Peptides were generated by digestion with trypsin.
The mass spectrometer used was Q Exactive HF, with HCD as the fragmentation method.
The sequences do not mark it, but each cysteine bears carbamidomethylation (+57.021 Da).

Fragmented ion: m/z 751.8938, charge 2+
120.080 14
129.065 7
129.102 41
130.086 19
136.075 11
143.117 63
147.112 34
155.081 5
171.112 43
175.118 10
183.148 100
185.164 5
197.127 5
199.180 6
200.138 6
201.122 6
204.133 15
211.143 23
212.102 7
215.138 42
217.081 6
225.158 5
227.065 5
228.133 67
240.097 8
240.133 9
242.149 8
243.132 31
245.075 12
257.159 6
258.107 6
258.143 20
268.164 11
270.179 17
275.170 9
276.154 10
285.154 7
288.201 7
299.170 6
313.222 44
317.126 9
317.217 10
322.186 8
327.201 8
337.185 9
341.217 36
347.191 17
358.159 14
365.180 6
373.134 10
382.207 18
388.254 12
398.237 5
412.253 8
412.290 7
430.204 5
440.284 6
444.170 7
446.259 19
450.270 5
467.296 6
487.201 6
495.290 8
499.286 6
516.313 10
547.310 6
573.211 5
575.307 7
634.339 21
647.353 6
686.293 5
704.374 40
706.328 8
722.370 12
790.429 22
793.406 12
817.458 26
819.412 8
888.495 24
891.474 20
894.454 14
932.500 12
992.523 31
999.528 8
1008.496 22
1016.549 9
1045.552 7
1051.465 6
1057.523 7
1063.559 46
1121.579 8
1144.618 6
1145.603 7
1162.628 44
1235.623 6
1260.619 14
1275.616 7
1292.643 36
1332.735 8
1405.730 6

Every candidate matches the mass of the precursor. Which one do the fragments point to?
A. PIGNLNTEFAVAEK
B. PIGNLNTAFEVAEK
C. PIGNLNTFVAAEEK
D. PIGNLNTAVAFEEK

The answer is B, PIGNLNTAFEVAEK.

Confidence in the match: high
Ion assignments: 120.080 is immonium F, 129.102 is y1-H2O, 130.086 is y1-NH3, 147.112 is y1, 183.148 is a2, 211.143 is b2, 258.143 is y2-H2O, 268.164 is b3, 276.154 is y2, 285.154 is int(IGN), 347.191 is y3, 365.180 is b4-NH3, 382.207 is b4, 398.237 is int(IGNL), 446.259 is y4, 467.296 is a5, 495.290 is b5, 575.307 is y5, 722.370 is y6, 793.406 is y7, 894.454 is y8, 1008.496 is y9, 1057.523 is b10, 1121.579 is y10, 1235.623 is y11, 1275.616 is y12-NH3, 1292.643 is y12, 1405.730 is y13